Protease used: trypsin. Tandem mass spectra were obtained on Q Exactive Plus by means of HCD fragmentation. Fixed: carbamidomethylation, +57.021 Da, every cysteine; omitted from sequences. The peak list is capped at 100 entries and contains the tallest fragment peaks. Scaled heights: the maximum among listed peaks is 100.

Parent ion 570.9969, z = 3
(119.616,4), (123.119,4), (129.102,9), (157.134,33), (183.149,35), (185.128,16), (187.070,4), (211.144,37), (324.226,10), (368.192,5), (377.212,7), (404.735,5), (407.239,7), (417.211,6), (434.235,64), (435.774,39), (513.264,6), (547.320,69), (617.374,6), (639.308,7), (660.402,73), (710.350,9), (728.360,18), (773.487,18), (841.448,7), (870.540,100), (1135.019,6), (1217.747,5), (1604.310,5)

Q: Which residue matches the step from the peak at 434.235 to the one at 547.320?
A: The gap equals 113.085 and corresponds to leucine or isoleucine (L/I), which has a residue mass of 113.084.

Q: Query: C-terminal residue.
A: It is arginine (R).

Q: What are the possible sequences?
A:
- AIAEGAASGIPLLIGTTR (prob. 99%)

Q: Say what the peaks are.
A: 870.540 is y8, 660.402 is y6, 547.320 is y5, 434.235 is y4, 435.774 is y8^2, 211.144 is int IP, 183.149 is int IP-28, 157.134 is a2, 728.360 is b9, 773.487 is y7, 185.128 is b2, 324.226 is int IPL, 710.350 is b9-18, 841.448 is b10, 377.212 is y3, 513.264 is b6, 417.211 is y4-17, 187.070 is int EG

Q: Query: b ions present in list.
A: b2, b6, b9 and b10.

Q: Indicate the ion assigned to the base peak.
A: mz=870.540; ion=y8; description=the last 8 residues (PLLIGTTR), charge 1+